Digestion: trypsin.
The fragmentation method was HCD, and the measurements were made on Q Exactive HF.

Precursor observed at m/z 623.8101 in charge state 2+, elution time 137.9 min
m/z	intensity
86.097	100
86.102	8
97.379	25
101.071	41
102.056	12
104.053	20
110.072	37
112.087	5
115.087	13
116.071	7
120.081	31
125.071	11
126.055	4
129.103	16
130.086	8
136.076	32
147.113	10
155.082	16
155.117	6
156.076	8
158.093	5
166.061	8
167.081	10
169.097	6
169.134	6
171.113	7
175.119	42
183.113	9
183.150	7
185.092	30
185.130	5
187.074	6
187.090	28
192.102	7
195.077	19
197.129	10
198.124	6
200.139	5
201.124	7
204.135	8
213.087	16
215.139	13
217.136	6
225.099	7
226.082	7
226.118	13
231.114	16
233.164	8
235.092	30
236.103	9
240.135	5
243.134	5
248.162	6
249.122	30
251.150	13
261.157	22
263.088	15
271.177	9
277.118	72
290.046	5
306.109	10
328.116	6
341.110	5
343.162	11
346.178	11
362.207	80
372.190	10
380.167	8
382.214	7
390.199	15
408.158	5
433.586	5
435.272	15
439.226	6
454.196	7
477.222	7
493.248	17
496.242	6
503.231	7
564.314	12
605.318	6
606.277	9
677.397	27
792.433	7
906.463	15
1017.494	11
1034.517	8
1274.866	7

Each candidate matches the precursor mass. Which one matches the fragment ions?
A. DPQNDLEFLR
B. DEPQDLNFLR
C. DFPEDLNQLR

A, i.e. DPQNDLEFLR.

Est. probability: 0.99
Ion assignments: 86.10 (imm. L/I), 101.07 (imm. Q), 102.06 (imm. E), 112.09 (imm. R-NH3), 120.08 (imm. F), 158.09 (y1-NH3), 175.12 (y1), 185.09 (a2), 195.08 (b2-H2O), 213.09 (b2), 271.18 (y2-NH3), 343.16 (internal NDL), 372.19 (internal LEF-H2O), 390.20 (internal LEF), 435.27 (y3), 564.31 (y4), 677.40 (y5), 792.43 (y6), 906.46 (y7), 1017.49 (y8-NH3), 1034.52 (y8)